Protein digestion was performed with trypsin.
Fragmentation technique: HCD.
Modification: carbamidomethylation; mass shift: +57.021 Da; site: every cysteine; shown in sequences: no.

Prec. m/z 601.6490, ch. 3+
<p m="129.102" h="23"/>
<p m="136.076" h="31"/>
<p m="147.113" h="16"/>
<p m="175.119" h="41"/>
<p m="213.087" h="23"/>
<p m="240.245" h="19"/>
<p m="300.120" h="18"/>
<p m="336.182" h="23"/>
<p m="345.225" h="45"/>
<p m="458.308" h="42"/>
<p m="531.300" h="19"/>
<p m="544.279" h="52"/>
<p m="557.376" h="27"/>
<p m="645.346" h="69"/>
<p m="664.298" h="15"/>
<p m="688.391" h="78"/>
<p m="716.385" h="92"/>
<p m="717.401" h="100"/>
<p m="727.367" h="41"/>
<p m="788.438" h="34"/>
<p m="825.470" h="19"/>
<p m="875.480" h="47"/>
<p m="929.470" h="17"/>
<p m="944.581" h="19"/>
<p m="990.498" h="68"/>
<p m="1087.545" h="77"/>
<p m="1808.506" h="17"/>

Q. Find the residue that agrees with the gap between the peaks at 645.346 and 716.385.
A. The spacing of 71.039 matches alanine (A), whose residue mass is 71.037.

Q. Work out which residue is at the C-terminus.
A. Arginine (R)

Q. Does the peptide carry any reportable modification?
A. No.

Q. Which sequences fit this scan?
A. GRVFANAPDSACVIGLR
P(correct): 0.99

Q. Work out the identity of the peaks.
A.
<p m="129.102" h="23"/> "?"
<p m="136.076" h="31"/> "?"
<p m="147.113" h="16"/> "?"
<p m="175.119" h="41"/> "y1"
<p m="213.087" h="23"/> "internal-PD"
<p m="240.245" h="19"/> "?"
<p m="300.120" h="18"/> "internal-PDS"
<p m="336.182" h="23"/> "?"
<p m="345.225" h="45"/> "y3"
<p m="458.308" h="42"/> "y4"
<p m="531.300" h="19"/> "b5"
<p m="544.279" h="52"/> "y10++"
<p m="557.376" h="27"/> "y5"
<p m="645.346" h="69"/> "b6"
<p m="664.298" h="15"/> "?"
<p m="688.391" h="78"/> "a7"
<p m="716.385" h="92"/> "b7"
<p m="717.401" h="100"/> "y6"
<p m="727.367" h="41"/> "?"
<p m="788.438" h="34"/> "y7"
<p m="825.470" h="19"/> "?"
<p m="875.480" h="47"/> "y8"
<p m="929.470" h="17"/> "?"
<p m="944.581" h="19"/> "?"
<p m="990.498" h="68"/> "y9"
<p m="1087.545" h="77"/> "y10"
<p m="1808.506" h="17"/> "?"

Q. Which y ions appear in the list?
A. y1, y3, y4, y5, y6, y7, y8, y9 and y10.